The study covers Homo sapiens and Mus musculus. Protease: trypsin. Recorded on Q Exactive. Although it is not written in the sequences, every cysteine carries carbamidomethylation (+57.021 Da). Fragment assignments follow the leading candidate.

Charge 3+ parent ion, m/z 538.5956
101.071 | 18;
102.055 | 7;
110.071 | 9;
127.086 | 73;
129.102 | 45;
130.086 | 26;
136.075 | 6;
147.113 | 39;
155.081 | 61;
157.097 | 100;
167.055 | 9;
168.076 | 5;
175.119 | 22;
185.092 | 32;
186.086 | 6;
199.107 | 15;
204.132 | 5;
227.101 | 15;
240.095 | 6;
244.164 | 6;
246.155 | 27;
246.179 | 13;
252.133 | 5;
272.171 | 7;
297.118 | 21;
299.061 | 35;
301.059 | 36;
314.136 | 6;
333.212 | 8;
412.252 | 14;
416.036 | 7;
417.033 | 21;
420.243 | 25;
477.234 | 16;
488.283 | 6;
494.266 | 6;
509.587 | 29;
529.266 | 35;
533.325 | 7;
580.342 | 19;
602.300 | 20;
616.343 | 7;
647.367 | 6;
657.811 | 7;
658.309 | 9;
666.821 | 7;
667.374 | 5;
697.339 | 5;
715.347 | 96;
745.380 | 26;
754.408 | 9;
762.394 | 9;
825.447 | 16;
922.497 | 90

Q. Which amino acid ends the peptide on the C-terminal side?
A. Arginine, R.

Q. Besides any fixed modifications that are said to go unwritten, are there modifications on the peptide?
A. Modifications to report: none.

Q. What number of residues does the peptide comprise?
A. The peptide is 14 residues long.

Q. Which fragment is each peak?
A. 101.071 is Q immonium, 102.055 is E immonium, 157.097 is a(2), 175.119 is y(1), 185.092 is b(2), 246.155 is y(2), 314.136 is internal PES, 477.234 is y(12)^3+, 488.283 is y(4), 494.266 is y(8)^2+, 509.587 is y(13)^3+, 602.300 is y(10)^2+, 616.343 is y(5), 657.811 is y(11)-18^2+, 658.309 is y(11)-17^2+, 666.821 is y(11)^2+, 715.347 is y(12)^2+, 745.380 is y(6)

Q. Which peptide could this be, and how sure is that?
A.
* SPPESENKEQLEAR (99%)